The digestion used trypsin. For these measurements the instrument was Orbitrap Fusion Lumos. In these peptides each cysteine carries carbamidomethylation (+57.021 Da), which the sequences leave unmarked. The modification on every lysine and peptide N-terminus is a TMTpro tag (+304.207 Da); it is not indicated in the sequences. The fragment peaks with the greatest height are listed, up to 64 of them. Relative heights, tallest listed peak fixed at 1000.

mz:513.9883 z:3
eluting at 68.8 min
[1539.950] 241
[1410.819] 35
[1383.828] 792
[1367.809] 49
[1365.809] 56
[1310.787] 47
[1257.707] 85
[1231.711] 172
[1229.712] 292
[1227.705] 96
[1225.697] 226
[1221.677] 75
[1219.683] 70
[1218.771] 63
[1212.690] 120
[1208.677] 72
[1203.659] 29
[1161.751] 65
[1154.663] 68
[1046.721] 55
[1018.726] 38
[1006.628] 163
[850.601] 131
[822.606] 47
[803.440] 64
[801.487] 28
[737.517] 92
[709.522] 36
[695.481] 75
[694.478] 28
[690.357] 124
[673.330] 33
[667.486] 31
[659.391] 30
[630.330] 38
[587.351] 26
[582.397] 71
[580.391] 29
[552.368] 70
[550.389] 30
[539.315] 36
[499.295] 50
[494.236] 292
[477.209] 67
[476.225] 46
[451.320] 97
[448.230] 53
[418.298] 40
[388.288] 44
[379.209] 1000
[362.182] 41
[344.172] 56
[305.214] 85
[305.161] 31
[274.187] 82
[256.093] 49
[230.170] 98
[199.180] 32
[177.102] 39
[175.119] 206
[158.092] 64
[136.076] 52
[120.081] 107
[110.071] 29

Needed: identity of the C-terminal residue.
Arginine (R).

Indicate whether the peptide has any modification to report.
Yes. Modification(s): deamidation on N5.

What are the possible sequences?
KLPVN(+0.98)GFR (0.99)

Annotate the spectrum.
mz,ion
175.12,y1
379.21,y3
494.24,y4
690.36,y6
803.44,y7
737.52,b1
850.60,b2
1046.72,b4
1161.75,b5
1218.77,b6
158.09,y1-17
305.16,y2-17
362.18,y3-17
476.23,y4-18
477.21,y4-17
673.33,y6-17
709.52,a1
822.61,a2
1018.73,a4
1539.95,precursor
120.08,immonium F
305.21,tag ion